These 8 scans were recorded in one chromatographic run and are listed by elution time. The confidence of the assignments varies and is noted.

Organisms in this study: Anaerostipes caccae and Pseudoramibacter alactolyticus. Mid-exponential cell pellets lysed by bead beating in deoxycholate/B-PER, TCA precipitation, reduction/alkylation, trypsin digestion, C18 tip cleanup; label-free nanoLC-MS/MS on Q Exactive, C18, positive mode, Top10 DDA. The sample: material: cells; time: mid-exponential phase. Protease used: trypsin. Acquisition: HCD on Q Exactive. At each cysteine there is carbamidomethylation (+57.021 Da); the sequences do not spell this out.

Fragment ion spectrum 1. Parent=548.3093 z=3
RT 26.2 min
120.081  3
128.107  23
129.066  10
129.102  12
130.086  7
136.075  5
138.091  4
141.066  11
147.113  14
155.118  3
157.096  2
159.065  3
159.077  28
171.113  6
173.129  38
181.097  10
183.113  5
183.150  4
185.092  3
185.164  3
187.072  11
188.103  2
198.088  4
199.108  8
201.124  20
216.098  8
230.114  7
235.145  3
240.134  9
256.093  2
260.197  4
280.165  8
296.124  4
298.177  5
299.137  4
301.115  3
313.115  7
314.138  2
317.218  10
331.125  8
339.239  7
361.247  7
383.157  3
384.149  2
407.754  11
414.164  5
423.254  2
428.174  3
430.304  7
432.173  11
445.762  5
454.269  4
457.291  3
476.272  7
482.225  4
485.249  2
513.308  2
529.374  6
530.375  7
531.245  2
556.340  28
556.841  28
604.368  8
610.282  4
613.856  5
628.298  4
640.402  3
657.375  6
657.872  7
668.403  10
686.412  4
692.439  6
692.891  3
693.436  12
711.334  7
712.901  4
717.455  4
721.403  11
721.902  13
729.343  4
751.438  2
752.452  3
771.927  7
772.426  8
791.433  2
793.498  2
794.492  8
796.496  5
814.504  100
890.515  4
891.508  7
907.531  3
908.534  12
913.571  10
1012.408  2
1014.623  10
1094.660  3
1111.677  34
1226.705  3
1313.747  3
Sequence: VTGASDPTVPLKDTLK at M+1
ID confidence: very high, 99%
Competing matches: none
Modifications: none; Elemental formula: C72H124N18O25; Protein: Phosphoribosylformylglycinamidine synthase (ANACAC_00434, B0MA60)
Fragment annotation:
* 147.113 = y1 +K
* 260.197 = y2 +L
* 361.247 = y3 +T
* 476.272 = y4 +D
* 604.368 = y5 +K
* 717.455 = y6 +L
* 814.504 = y7 +P
* 407.754 = y7++
* 913.571 = y8 +V
* 457.291 = y8++
* 1014.623 = y9 +T
* 1111.677 = y10 +P
* 556.340 = y10++
* 1226.705 = y11 +D
* 613.856 = y11++
* 1313.747 = y12 +S
* 657.375 = y12++
* 692.891 = y13++ +A
* 721.403 = y14++ +G
* 771.927 = y15++ +T
* 201.124 = b2 +VT
* 531.245 = b6
* 628.298 = b7 +P
* 729.343 = b8 +T
* 129.102 = y1-H2O
* 130.086 = y1-NH3
* 796.496 = y7-H2O
* 1094.660 = y10-NH3
* 183.113 = b2-H2O
* 240.134 = b3-H2O
* 610.282 = b7-H2O
* 711.334 = b8-H2O
* 173.129 = a2
* 129.066 = int GA
* 141.066 = int TG-H2O
* 159.077 = int TG
* 171.113 = int PT-CO
* 181.097 = int PT-H2O
* 198.088 = int GAS-H2O
* 199.108 = int PT
* 216.098 = int GAS
* 230.114 = int TGA
* 280.165 = int PTV-H2O
* 296.124 = int DPT-H2O
* 298.177 = int PTV
* 314.138 = int DPT
* 331.125 = int GASD
* 339.239 = int PLK
* 454.269 = int PLKD
* 668.403 = int PLKDTL
* 556.841 = y10++ M+1
* 657.872 = y12++ M+1
* 721.902 = y14++ M+1
* 772.426 = y15++ M+1

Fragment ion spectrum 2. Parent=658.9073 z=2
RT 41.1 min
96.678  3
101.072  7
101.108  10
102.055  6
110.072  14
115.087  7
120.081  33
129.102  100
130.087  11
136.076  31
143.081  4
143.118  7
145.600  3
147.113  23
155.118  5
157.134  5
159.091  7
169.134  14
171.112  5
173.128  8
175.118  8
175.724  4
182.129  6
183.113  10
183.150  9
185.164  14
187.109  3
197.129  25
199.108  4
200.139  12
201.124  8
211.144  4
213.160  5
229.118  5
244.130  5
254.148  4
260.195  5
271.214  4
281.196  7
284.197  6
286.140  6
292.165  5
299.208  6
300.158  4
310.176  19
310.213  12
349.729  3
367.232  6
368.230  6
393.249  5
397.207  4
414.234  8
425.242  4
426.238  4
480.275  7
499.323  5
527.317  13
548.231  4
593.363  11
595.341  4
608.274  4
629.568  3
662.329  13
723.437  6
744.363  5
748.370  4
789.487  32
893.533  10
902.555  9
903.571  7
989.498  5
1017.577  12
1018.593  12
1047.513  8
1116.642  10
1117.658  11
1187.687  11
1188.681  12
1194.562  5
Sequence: KAVDLPVIGLYK at M+1
ID confidence: very high, 99%
Competing matches: none
Modifications: none; Elemental formula: C63H106N14O16; Protein: N-acylglucosamine-6-phosphate 2-epimerase (ANACAC_01612, B0MDG9)
Fragment annotation:
* 147.113 = y1 +K
* 310.176 = y2 +Y
* 480.275 = y4 +GL
* 593.363 = y5 +I
* 789.487 = y7 +PV
* 902.555 = y8 +L
* 1187.687 = y11 +AVD
* 200.139 = b2 +KA
* 299.208 = b3 +V
* 414.234 = b4 +D
* 527.317 = b5 +L
* 723.437 = b7 +PV
* 893.533 = b9 +IG
* 129.102 = y1-H2O
* 130.087 = y1-NH3
* 292.165 = y2-H2O
* 182.129 = b2-H2O
* 183.113 = b2-NH3
* 281.196 = b3-H2O
* 397.207 = b4-NH3
* 101.108 = a1
* 271.214 = a3
* 499.323 = a5
* 284.197 = int IGL
* 286.140 = int AVD
* 310.213 = int LPV
* 367.232 = int PVIG
* 425.242 = int VDLP
* 136.076 = imm. Y
* 1188.681 = y11 M+1

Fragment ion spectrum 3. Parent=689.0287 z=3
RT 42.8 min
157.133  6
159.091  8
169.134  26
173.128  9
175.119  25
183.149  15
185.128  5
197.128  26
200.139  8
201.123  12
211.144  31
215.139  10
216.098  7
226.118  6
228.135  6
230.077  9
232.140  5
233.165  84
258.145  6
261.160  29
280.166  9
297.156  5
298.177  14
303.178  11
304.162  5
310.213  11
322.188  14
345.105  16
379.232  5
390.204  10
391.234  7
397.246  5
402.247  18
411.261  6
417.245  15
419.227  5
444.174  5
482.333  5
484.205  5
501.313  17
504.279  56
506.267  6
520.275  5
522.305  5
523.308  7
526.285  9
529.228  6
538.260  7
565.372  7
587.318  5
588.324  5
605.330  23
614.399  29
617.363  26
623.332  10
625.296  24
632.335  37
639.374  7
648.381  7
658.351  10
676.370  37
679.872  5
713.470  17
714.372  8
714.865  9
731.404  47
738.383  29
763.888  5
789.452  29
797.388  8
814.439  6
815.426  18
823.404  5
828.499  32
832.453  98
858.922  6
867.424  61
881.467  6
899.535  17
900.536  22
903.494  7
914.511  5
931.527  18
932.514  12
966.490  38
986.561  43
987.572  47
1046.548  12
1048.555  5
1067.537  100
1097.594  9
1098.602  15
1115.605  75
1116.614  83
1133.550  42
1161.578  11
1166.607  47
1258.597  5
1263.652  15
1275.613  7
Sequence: KEFTVAINDDVTNLSLER at M+1
ID confidence: very high, 99%
Competing matches: none
Modifications: none; Elemental formula: C89H146N24O32; Protein: Pyruvate:ferredoxin oxidoreductase (nifJ, B0MBA7)
Fragment annotation:
* 175.119 = y1 +R
* 304.162 = y2 +E
* 417.245 = y3 +L
* 504.279 = y4 +S
* 617.363 = y5 +L
* 731.404 = y6 +N
* 832.453 = y7 +T
* 931.527 = y8 +V
* 1046.548 = y9 +D
* 1161.578 = y10 +D
* 1275.613 = y11 +N
* 258.145 = b2 +KE
* 506.267 = b4 +FT
* 605.330 = b5 +V
* 676.370 = b6 +A
* 789.452 = b7 +I
* 903.494 = b8 +N
* 1133.550 = b10 +DD
* 714.372 = y6-NH3
* 814.439 = y7-H2O
* 815.426 = y7-NH3
* 1258.597 = y11-NH3
* 587.318 = b5-H2O
* 658.351 = b6-H2O
* 345.105 = int NDD
* 419.227 = int FTVA
* 444.174 = int NDDV
* 588.324 = b5-H2O M+1

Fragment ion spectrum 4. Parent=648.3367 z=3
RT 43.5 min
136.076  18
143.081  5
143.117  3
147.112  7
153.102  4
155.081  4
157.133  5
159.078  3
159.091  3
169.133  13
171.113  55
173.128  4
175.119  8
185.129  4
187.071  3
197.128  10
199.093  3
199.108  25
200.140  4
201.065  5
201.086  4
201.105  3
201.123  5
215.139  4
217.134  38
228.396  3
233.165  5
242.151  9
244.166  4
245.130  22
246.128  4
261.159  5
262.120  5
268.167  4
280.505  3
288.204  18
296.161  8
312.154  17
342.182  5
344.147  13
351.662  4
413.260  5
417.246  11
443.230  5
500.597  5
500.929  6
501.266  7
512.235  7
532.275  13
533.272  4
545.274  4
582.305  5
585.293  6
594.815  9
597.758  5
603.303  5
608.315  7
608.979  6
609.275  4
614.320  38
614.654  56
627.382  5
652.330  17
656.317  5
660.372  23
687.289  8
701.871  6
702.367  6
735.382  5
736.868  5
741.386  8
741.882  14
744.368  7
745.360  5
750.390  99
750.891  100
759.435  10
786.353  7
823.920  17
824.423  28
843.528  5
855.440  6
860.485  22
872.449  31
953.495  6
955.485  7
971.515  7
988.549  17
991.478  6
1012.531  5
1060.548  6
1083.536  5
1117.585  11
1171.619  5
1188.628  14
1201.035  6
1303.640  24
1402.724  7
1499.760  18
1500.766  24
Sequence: TPPFPVDAEQTVKDELR at M+1
ID confidence: very high, 99%
Competing matches: none
Modifications: none; Elemental formula: C86H136N22O29; Protein: Aspartate--tRNA ligase (aspS, B0MCR3)
Fragment annotation:
* 175.119 = y1 +R
* 288.204 = y2 +L
* 417.246 = y3 +E
* 532.275 = y4 +D
* 660.372 = y5 +K
* 759.435 = y6 +V
* 860.485 = y7 +T
* 988.549 = y8 +Q
* 1117.585 = y9 +E
* 1188.628 = y10 +A
* 594.815 = y10++
* 1303.640 = y11 +D
* 652.330 = y11++
* 1402.724 = y12 +V
* 701.871 = y12++
* 1499.760 = y13 +P
* 750.390 = y13++
* 823.920 = y14++ +F
* 872.449 = y15++ +P
* 614.320 = y16+++ +P
* 199.108 = b2 +TP
* 296.161 = b3 +P
* 443.230 = b4 +F
* 971.515 = y8-NH3
* 741.386 = y13-H2O++
* 741.882 = y13-NH3++
* 171.113 = a2
* 268.167 = a3
* 159.078 = int DA-CO
* 169.133 = int PV-CO
* 173.128 = int TV-CO
* 187.071 = int DA
* 197.128 = int PV
* 201.086 = int AE
* 201.123 = int TV
* 217.134 = int PF-CO
* 245.130 = int PF
* 312.154 = int PVD
* 342.182 = int PPF
* 512.235 = int PVDAE
* 614.654 = y16+++ M+1
* 702.367 = y12++ M+1
* 750.891 = y13++ M+1
* 824.423 = y14++ M+1
* 1500.766 = y13 M+1

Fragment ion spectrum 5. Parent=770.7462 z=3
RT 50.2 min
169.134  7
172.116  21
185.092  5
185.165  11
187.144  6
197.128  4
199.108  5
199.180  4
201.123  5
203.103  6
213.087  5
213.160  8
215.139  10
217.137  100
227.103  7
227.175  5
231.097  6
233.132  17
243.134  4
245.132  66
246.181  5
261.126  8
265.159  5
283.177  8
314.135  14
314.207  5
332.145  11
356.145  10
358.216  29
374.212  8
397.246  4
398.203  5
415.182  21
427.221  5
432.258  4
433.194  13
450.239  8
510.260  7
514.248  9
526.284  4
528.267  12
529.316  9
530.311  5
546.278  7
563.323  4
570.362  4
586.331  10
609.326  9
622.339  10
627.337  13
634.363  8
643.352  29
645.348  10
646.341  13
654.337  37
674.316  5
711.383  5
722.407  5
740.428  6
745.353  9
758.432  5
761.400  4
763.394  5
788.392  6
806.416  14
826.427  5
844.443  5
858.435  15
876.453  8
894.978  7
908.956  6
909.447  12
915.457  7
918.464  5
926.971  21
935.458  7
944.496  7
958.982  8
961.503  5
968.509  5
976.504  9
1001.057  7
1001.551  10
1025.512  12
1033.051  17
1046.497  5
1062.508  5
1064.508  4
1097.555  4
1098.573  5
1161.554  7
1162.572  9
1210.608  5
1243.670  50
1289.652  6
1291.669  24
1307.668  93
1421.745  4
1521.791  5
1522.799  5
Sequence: MILVTTETIPGKDFEALGM(+15.99)VK at M+1
ID confidence: very high, 99%
Competing matches: none
Modifications: oxidation on M19; Elemental formula: C103H173N23O32S2; Protein: UPF0145 protein ANACAC_00028 (ANACAC_00028, B0M901)
Fragment annotation:
* 246.181 = y2 +VK
* 450.239 = y4 +GM(+15.99)
* 563.323 = y5 +L
* 634.363 = y6 +A
* 763.394 = y7 +E
* 1025.512 = y9 +DF
* 1210.608 = y11 +GK
* 1307.668 = y12 +P
* 654.337 = y12++
* 1521.791 = y14 +TI
* 761.400 = y14++
* 876.453 = y16++ +TE
* 926.971 = y17++ +T
* 976.504 = y18++ +V
* 1033.051 = y19++ +L
* 245.132 = b2 +MI
* 358.216 = b3 +L
* 570.362 = y6-CH4SO
* 961.503 = y9-CH4SO
* 1243.670 = y12-CH4SO
* 1289.652 = y12-H2O
* 622.339 = y12-CH4SO++
* 894.978 = y17-CH4SO++
* 918.464 = y17-NH3++
* 217.137 = a2
* 283.177 = int PGK
* 314.135 = int TTE-H2O
* 314.207 = int LVT
* 332.145 = int TTE
* 398.203 = int PGKD
* 433.194 = int TTET
* 674.316 = int PGKDFE
* 1522.799 = y14 M+1

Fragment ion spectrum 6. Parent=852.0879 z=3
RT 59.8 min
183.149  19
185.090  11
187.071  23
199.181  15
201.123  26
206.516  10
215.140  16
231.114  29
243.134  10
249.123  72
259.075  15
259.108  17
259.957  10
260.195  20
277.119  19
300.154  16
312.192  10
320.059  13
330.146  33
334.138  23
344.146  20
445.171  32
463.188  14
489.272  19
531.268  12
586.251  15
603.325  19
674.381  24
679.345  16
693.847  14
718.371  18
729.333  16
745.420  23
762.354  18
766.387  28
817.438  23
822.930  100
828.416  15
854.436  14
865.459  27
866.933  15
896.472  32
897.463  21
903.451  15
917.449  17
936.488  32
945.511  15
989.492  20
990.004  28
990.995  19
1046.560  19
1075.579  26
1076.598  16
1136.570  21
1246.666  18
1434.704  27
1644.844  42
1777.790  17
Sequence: EFADIDAFPICLDTKDAEEIIK at M+1
ID confidence: high, 90%
Competing matches: none
Modifications: only the fixed ones; Elemental formula: C114H177N25O39S; Protein: Malic enzyme, NAD binding domain protein (ANACAC_02022, B0MEM7)
Fragment annotation:
* 260.195 = y2 +IK
* 817.438 = y7
* 945.511 = y8 +K
* 1046.560 = y9 +T
* 1434.704 = y12 +CLD
* 1644.844 = y14 +PI
* 822.930 = y14++
* 896.472 = y15++ +F
* 989.492 = y17++ +DA
* 277.119 = b2 +EF
* 463.188 = b4 +AD
* 259.108 = b2-H2O
* 330.146 = b3-H2O
* 445.171 = b4-H2O
* 249.123 = a2
* 300.154 = int ADI
* 334.138 = int FAD
* 344.146 = int DID

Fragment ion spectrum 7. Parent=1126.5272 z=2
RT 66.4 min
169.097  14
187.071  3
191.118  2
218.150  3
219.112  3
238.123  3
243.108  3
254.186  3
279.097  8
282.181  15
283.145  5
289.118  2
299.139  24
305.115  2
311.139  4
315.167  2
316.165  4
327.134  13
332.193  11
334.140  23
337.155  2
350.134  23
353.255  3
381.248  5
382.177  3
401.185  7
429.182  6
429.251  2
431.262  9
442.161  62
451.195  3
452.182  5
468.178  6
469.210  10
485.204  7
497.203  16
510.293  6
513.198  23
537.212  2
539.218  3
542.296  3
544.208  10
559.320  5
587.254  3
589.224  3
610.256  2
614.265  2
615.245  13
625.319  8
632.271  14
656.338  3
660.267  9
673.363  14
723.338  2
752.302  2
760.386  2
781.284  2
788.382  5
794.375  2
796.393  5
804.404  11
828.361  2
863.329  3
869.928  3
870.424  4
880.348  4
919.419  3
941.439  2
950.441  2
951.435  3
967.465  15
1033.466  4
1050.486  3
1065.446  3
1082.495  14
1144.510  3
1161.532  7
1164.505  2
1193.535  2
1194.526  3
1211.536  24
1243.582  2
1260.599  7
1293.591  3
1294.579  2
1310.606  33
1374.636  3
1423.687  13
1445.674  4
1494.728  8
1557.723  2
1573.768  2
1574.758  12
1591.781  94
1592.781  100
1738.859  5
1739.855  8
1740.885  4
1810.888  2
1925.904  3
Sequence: YYDAFPAIVEDYMNQVNAK at M+1
ID confidence: very high, 99%
Competing matches: none
Modifications: none; Elemental formula: C103H147N23O32S; Protein: Pyruvate:ferredoxin oxidoreductase (nifJ, B0MBA7)
Fragment annotation:
* 218.150 = y2 +AK
* 332.193 = y3 +N
* 431.262 = y4 +V
* 559.320 = y5 +Q
* 673.363 = y6 +N
* 804.404 = y7 +M
* 967.465 = y8 +Y
* 1082.495 = y9 +D
* 1211.536 = y10 +E
* 1310.606 = y11 +V
* 1423.687 = y12 +I
* 1494.728 = y13 +A
* 1591.781 = y14 +P
* 796.393 = y14++
* 1738.859 = y15 +F
* 869.928 = y15++
* 327.134 = b2 +YY
* 442.161 = b3 +D
* 513.198 = b4 +A
* 660.267 = b5 +F
* 828.361 = b7 +PA
* 941.439 = b8 +I
* 315.167 = y3-NH3
* 542.296 = y5-NH3
* 656.338 = y6-NH3
* 950.441 = y8-NH3
* 1193.535 = y10-H2O
* 1573.768 = y14-H2O
* 1574.758 = y14-NH3
* 299.139 = a2
* 485.204 = a4
* 632.271 = a5
* 169.097 = int PA
* 187.071 = int DA
* 191.118 = int AF-CO
* 219.112 = int AF
* 243.108 = int NQ
* 279.097 = int YD
* 282.181 = int PAI
* 316.165 = int AFP
* 334.140 = int DAF
* 350.134 = int YDA
* 381.248 = int PAIV
* 429.251 = int FPAI
* 497.203 = int YDAF
* 510.293 = int PAIVE
* 537.212 = int YMNQ
* 625.319 = int PAIVED
* 870.424 = y15++ M+1
* 1592.781 = y14 M+1
* 1739.855 = y15 M+1

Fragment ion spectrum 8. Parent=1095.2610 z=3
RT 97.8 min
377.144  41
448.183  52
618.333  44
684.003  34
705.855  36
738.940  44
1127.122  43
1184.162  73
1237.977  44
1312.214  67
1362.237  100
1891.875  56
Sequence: DNFALVKELADLLGGVVGATRPAIEDGWISR at M+1
ID confidence: low, 60%
Competing matches: none
Fragment annotation:
* 618.333 = y5
* 1127.122 = y22++
* 1312.214 = y25++ +KEL
* 377.144 = b3 +DNF
* 448.183 = b4 +A